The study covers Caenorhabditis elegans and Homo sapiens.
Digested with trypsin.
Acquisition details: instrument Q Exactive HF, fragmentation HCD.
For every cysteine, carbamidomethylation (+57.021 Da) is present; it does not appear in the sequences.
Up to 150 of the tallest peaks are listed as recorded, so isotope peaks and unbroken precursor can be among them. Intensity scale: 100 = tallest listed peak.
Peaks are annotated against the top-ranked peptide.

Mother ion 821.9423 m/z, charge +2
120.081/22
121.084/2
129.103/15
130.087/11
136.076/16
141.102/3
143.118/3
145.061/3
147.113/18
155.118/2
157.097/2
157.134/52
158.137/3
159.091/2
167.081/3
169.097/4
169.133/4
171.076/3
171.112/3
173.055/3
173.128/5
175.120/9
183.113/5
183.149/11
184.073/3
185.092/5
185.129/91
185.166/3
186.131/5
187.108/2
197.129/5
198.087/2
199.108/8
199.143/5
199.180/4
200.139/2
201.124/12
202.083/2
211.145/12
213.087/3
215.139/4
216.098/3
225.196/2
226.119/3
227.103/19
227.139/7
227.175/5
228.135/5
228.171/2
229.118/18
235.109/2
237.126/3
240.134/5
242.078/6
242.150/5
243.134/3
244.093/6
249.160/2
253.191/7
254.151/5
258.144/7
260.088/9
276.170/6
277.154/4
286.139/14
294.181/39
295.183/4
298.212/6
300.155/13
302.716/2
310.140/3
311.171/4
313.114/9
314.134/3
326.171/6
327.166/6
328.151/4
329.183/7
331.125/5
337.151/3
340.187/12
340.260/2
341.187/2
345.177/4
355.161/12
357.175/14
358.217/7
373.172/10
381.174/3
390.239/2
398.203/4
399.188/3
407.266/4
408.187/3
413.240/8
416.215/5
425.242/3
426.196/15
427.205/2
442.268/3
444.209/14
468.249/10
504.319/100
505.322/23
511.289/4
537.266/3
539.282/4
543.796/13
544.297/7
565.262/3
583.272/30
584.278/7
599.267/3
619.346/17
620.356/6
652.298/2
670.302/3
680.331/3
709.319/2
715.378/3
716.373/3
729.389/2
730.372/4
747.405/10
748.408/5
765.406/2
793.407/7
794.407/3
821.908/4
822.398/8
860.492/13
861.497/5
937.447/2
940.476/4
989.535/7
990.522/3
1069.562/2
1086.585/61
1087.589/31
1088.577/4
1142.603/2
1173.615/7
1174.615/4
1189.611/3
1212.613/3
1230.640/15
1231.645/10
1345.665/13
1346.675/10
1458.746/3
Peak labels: y1 +K 147.113, y2 +F 294.181, y3 +I 407.266, y4 +P 504.319, y5 +D 619.346, y6 +Q 747.405, y7 +L 860.492, y8 +E 989.535, y9 +P 1086.585, y9 2+ 543.796, y10 +S 1173.615, y11 +G 1230.640, y12 +D 1345.665, y13 +L 1458.746, b2 +IA 185.129, b3 +L 298.212, b4 +D 413.240, y1-H2O 129.103, y1-NH3 130.087, y2-H2O 276.170, y2-NH3 277.154, y3-NH3 390.239, y6-H2O 729.389, y6-NH3 730.372, y9-NH3 1069.562, b6-H2O 539.282, a2 157.134, int GS 145.061, int SP-CO 157.097, int SP-H2O 167.081, int DG 173.055, int PI-CO 183.149, int SP 185.092, int PE-CO 199.108, int LD-CO 201.124, int PI 211.145, int DP 213.087, int EL-CO 215.139, int QD-CO 216.098, int PE 227.103, int LD 229.118, int DGS-H2O 242.078, int LQ 242.150, int EL 243.134, int QD 244.093, int DGS 260.088, int LDG 286.139, int ALD 300.155, int SPE 314.134, int DPI 326.171, int PEL 340.187, int LQD 357.175, int LDGS 373.172, int PELQ 468.249, int PELQD 583.272, int PELQDP 680.331, Imm-F 120.081, Imm-F iso1 121.084, a2 iso1 158.137, b2 iso1 186.131, y2 iso1 295.183, y4 iso1 505.322, y9 2+ iso1 544.297, int PELQD iso1 584.278, y6 iso1 748.408, y7 iso1 861.497, y9 iso1 1087.589, y10 iso1 1174.615, y11 iso1 1231.645, y12 iso1 1346.675
Hits: {"IALDGSPELQDPIFK": "confident"}
Monoisotopic mass: 1641.8614 Da; Cleavages seen: 13 of 14; Organism: Caenorhabditis elegans; Precursor neutral mass: 1641.870 Da; Order not shown by the fragments: I1-A2